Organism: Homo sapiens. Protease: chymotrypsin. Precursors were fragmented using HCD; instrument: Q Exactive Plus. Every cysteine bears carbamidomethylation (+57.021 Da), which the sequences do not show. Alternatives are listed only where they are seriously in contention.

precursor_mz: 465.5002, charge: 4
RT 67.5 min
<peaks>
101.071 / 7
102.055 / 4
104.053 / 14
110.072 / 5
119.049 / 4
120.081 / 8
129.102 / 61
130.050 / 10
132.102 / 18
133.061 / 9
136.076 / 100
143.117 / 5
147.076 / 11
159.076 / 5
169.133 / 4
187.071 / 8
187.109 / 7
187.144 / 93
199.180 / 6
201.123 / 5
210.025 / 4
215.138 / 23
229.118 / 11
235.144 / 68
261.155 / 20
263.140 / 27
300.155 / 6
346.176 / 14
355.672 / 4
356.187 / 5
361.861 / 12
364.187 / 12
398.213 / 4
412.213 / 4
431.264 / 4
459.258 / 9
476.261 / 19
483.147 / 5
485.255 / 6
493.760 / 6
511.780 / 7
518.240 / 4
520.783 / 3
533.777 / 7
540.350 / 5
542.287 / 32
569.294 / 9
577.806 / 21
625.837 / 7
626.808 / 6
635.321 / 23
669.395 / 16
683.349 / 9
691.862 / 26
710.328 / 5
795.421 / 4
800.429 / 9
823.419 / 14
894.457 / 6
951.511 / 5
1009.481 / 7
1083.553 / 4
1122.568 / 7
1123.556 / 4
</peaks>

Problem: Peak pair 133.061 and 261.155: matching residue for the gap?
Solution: The gap equals 128.094 and corresponds to lysine (K), which has a residue mass of 128.095.

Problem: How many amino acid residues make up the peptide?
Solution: Peptide length = 16 residues.

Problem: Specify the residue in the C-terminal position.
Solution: N = asparagine.

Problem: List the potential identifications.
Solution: YVTIIDAPGHRDFIKN
Probability correct: 99%

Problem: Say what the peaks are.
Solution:
imm. Y: 136.076
internal-TI-CO: 187.144
a2: 235.144
y9 2+: 542.287
b2: 263.140
y12 2+: 691.862
y11 2+: 635.321
internal-TI: 215.138
y10 2+: 577.806
y2: 261.155
b3-H2O: 346.176
b3: 364.187
y9 3+: 361.861
internal-ID: 229.118
b4-H2O: 459.258
y10-NH3 2+: 569.294
y12-NH3 2+: 683.349
y1: 133.061
imm. F: 120.081
internal-DA: 187.071
y9-NH3 2+: 533.777
y8 2+: 493.760
internal-IDA: 300.155
y11-NH3 2+: 626.808
internal-VT: 201.123
internal-DA-CO: 159.076
imm. H: 110.072

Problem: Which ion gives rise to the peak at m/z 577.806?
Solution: Assignment for m/z 577.806: y10 2+, i.e. the last 10 residues (APGHRDFIKN), charge 2+.